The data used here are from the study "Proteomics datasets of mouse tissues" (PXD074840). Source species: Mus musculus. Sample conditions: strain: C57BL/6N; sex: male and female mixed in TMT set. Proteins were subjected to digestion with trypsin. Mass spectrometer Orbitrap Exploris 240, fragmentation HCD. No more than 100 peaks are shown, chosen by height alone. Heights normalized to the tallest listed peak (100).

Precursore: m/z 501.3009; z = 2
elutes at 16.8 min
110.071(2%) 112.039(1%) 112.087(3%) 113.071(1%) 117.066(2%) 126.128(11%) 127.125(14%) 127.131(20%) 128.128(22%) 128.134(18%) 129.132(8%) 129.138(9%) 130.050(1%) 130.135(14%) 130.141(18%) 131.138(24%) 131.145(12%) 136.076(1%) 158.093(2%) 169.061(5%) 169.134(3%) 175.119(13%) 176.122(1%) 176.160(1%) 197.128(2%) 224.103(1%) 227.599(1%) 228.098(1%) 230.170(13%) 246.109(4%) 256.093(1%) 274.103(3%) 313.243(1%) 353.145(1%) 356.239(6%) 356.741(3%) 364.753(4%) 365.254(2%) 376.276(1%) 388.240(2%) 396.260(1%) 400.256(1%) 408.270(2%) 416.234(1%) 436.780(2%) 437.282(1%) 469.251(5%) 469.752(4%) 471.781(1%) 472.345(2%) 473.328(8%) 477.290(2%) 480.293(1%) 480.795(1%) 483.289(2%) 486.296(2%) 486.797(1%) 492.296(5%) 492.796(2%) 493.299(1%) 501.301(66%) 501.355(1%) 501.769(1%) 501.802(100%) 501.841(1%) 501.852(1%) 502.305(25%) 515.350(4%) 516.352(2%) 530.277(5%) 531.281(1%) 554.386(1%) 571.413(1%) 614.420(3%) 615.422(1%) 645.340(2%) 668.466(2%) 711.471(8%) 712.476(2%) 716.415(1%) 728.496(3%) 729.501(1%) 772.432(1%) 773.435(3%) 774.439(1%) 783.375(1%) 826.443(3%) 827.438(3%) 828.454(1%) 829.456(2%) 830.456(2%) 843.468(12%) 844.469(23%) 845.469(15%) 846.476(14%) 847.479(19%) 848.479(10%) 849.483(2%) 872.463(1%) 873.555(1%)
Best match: [Acetyl]-SGSPVK[TMT6plex]R
Confidence: 0.95
Modified residues: acetylation on the N-terminus and a TMT 6/10/11-plex tag on K6 | Molecular formula: C40[13C]4H77N12[15N]O13 | Precursor mass error: +0.4 ppm | Intensity explained: 52% | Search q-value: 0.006 | Protein match: Transaldolase (Taldo1, Q93092) | Location: 2-8 | Taxon: Mus musculus | Neutral mass: 1000.587 Da
Peak labels:
  112.087 Imm-R-NH3
  126.128 reporter ion
  127.125 reporter ion
  127.131 reporter ion
  128.128 reporter ion
  128.134 reporter ion
  129.132 reporter ion
  129.138 reporter ion
  130.135 reporter ion
  130.141 reporter ion
  131.138 reporter ion
  131.145 reporter ion
  158.093 y1-NH3
  169.061 b2-H2O
  175.119 y1
  176.122 y1 iso1
  230.170 tag ion
  246.109 a3
  256.093 b3-H2O
  274.103 b3
  353.145 b4-H2O
  356.239 y4-NH3²⁺
  356.741 y4-NH3²⁺ iso1
  364.753 y4²⁺
  365.254 y4²⁺ iso1
  408.270 y5²⁺
  436.780 y6²⁺
  437.282 y6²⁺ iso1
  492.296 precursor-H2O²⁺
  492.796 precursor-H2O²⁺ iso1
  493.299 precursor-H2O²⁺ iso2
  501.301 precursor²⁺
  515.350 y2-NH3
  516.352 y2-NH3 iso1
  554.386 internal PVK[TMT6plex]
  614.420 y3-NH3
  615.422 y3-NH3 iso1
  711.471 y4-NH3
  712.476 y4-NH3 iso1
  728.496 y4
  729.501 y4 iso1